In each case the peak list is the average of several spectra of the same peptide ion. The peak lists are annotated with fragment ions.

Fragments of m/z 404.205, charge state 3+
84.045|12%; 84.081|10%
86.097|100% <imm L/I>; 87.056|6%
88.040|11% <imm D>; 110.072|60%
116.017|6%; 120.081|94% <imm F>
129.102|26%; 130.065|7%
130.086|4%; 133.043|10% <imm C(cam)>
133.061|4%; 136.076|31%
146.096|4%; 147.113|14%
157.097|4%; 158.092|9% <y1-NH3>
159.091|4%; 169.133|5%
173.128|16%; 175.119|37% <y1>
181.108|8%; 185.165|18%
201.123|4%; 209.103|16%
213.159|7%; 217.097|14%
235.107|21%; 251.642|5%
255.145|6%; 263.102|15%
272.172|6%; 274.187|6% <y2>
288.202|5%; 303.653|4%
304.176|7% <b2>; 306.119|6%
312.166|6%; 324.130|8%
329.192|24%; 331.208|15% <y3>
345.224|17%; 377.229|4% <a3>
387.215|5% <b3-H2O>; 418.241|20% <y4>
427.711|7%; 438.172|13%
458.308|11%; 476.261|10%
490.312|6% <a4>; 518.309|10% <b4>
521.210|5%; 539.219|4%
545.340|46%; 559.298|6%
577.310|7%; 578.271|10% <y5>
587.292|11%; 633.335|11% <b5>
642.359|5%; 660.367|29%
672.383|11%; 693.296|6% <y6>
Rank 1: RFTIDC(+57.02)SGVR
Reliability: confident
Matched intensity: 39% | Bonds covered: 7 of 9 | Source protein: Ubiquinone/menaquinone biosynthesis C-methyltransferase UbiE (ubiE, P0A887) | Organism: Escherichia coli | Order taken from the database: R1-F2, T3-I4

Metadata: Sample origin: Escherichia coli. Ion dissociation was performed by HCD.